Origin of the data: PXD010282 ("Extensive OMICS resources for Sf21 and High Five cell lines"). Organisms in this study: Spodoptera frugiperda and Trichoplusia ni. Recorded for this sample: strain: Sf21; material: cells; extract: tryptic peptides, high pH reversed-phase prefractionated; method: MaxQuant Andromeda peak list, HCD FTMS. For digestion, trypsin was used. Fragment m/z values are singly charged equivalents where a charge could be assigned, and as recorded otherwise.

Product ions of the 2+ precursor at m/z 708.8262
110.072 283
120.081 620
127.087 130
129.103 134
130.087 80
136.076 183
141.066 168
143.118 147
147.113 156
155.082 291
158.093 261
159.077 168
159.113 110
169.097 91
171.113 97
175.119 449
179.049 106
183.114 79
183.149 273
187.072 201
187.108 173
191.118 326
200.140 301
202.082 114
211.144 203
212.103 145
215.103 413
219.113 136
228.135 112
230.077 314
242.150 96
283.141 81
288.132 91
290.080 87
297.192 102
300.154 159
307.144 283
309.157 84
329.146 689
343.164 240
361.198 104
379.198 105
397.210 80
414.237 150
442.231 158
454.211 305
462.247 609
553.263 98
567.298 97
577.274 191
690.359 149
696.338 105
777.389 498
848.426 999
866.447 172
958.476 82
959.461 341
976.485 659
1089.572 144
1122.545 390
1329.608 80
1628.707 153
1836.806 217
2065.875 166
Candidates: {"GENSYGIEIFC[+57.0215]K": "99%"}
Modified residues: carbamidomethylation on C11; Formula: C62H93N15O21S; Monoisotopic mass: 1415.6391 Da; Mass error: -0.9 ppm; Bond coverage: 7 of 11; Observed mass: 1415.638 Da; Residues the ladder does not order: G1-E2, N3-Y5, G6-I7
Annotated peaks: 120.08 -> imm. F, 454.21 -> y3, 307.14 -> y2, 187.07 -> b2, 136.08 -> imm. Y, 866.45 -> y7, 159.08 -> a2, 300.15 -> int GIE, 147.11 -> y1, 129.10 -> y1-H2O, 696.34 -> y5, 567.30 -> y4, 130.09 -> y1-NH3